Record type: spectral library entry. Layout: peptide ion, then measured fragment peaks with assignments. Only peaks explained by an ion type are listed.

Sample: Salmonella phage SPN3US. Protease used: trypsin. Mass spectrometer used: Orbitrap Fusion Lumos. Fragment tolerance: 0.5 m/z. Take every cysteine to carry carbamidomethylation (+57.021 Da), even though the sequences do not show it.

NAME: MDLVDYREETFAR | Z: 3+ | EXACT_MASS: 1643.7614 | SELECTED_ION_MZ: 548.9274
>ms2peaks
m/z 104.12 intensiteit 16 M immonium
m/z 120.17 intensiteit 17 F immonium
m/z 136.15 intensiteit 43 Y immonium
m/z 175.22 intensiteit 24 y1
m/z 219.19 intensiteit 15 a2
m/z 247.12 intensiteit 28 b2
m/z 312.15 intensiteit 18 y5^2
m/z 536.29 intensiteit 83 y8^2
m/z 593.84 intensiteit 46 y9^2
m/z 643.33 intensiteit 43 y10^2
m/z 699.84 intensiteit 82 y11^2
m/z 757.34 intensiteit 100 y12^2
END
Chance of being right: 0.99

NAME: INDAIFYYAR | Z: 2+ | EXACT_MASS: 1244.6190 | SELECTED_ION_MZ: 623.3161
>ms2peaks
m/z 120.21 intensiteit 15 F immonium
m/z 136.19 intensiteit 20 Y immonium
m/z 175.23 intensiteit 22 y1
m/z 200.22 intensiteit 14 a2
m/z 211.22 intensiteit 15 b2-NH3
m/z 228.17 intensiteit 26 b2
m/z 343.21 intensiteit 33 b3
m/z 397.19 intensiteit 23 b4-NH3
m/z 409.23 intensiteit 16 y3
m/z 414.27 intensiteit 27 b4
m/z 572.31 intensiteit 29 y4
m/z 614.35 intensiteit 13 prec-H2O^2
m/z 719.39 intensiteit 100 y5
m/z 832.47 intensiteit 56 y6
m/z 833.49 intensiteit 19 y6 iso1
m/z 903.54 intensiteit 31 y7
m/z 1018.55 intensiteit 51 y8
m/z 1132.53 intensiteit 28 y9
END
Chance of being right: 0.99

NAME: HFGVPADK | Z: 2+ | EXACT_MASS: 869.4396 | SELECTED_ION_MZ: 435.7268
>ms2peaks
m/z 120.15 intensiteit 9 F immonium
m/z 129.12 intensiteit 44 y1-H2O
m/z 147.18 intensiteit 40 y1
m/z 244.22 intensiteit 11 y2-H2O
m/z 257.16 intensiteit 52 a2
m/z 262.17 intensiteit 34 y2
m/z 285.20 intensiteit 53 b2
m/z 324.20 intensiteit 11 b3-H2O
m/z 333.25 intensiteit 12 y3
m/z 342.21 intensiteit 16 b3
m/z 412.29 intensiteit 13 y4-H2O
m/z 413.30 intensiteit 22 y4-NH3 or a4
m/z 426.82 intensiteit 10 prec-H2O^2
m/z 430.30 intensiteit 100 y4
m/z 441.25 intensiteit 52 b4
m/z 586.36 intensiteit 18 y6
m/z 609.38 intensiteit 8 b6
m/z 724.41 intensiteit 8 b7
m/z 733.43 intensiteit 22 y7
END
Chance of being right: 0.99

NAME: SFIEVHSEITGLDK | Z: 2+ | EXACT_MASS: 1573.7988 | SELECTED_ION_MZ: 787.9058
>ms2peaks
m/z 110.23 intensiteit 29 H immonium
m/z 120.19 intensiteit 28 F immonium
m/z 129.17 intensiteit 53 y1-H2O
m/z 147.08 intensiteit 42 y1
m/z 207.27 intensiteit 72 a2
m/z 235.08 intensiteit 93 b2
m/z 262.15 intensiteit 38 y2
m/z 348.29 intensiteit 49 b3
m/z 432.24 intensiteit 28 y4
m/z 477.25 intensiteit 55 b4
m/z 500.33 intensiteit 45 y9^2
m/z 533.41 intensiteit 30 y5
m/z 614.51 intensiteit 26 y11^2
m/z 671.08 intensiteit 34 y12^2
m/z 779.08 intensiteit 61 prec-H2O^2
m/z 862.52 intensiteit 58 y8
m/z 999.54 intensiteit 100 y9
m/z 1098.59 intensiteit 35 y10
m/z 1227.63 intensiteit 28 y11
END
Chance of being right: 0.99

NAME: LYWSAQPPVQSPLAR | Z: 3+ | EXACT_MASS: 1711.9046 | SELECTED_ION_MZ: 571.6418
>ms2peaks
m/z 136.22 intensiteit 38 Y immonium
m/z 159.14 intensiteit 33 W immonium
m/z 175.23 intensiteit 17 y1
m/z 249.23 intensiteit 29 a2
m/z 277.25 intensiteit 14 b2
m/z 341.23 intensiteit 10 y3-H2O
m/z 434.34 intensiteit 16 y8^2
m/z 456.30 intensiteit 22 y4
m/z 482.85 intensiteit 100 y9^2
m/z 543.35 intensiteit 31 y5
m/z 671.42 intensiteit 36 y6
m/z 749.37 intensiteit 12 b6
m/z 867.51 intensiteit 29 y8
m/z 964.61 intensiteit 32 y9
END
Chance of being right: 0.99